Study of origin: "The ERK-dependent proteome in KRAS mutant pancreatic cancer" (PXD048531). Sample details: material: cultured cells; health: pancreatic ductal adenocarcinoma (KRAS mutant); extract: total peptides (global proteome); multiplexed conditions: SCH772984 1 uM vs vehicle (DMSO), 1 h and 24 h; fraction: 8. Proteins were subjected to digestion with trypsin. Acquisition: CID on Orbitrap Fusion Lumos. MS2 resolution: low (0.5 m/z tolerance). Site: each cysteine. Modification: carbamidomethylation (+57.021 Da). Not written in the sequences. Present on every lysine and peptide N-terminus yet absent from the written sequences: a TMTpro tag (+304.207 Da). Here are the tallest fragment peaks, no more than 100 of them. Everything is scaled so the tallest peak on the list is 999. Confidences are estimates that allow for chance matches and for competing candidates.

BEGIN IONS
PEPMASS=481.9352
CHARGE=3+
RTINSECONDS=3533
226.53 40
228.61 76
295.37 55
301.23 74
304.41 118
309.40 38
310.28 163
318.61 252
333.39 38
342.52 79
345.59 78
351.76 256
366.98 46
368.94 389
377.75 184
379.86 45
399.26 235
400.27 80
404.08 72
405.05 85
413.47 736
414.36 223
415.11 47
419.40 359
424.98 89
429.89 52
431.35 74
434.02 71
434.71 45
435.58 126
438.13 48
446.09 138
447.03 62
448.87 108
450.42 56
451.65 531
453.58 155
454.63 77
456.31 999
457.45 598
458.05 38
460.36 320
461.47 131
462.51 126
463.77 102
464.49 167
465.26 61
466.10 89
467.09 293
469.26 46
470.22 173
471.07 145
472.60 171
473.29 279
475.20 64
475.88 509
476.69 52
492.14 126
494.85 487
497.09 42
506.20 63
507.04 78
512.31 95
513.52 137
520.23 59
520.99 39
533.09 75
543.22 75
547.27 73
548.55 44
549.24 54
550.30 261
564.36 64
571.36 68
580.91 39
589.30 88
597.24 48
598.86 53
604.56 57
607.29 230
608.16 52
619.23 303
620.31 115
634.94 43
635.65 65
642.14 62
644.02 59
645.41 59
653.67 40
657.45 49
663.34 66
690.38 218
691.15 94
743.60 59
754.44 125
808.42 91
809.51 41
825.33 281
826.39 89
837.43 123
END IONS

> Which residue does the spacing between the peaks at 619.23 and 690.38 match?
Difference 71.15, in line with alanine (A) (residue mass 71.04).

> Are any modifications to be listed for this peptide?
No, none to report.

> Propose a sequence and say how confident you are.
#1 NTSFAYPAIR: high

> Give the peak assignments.
456.31  y4
413.47  b5++
475.88  p-H2O+++
494.85  b6++
419.40  y7++
619.23  y5
825.33  b5
607.29  b3
690.38  y6
310.28  y5++
513.52  y9++
754.44  b4
837.43  y7
620.31  y5 isotope
826.39  b5 isotope
589.30  b3-H2O
520.23  b2
608.16  b3 isotope

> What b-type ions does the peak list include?
b2, b3, b4, b5 and b6.

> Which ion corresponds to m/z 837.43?
The signal at m/z 837.43 is annotated y7: the last 7 residues (FAYPAIR), charge 1+.

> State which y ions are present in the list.
y4, y5, y6, y7 and y9.

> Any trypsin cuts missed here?
There are none.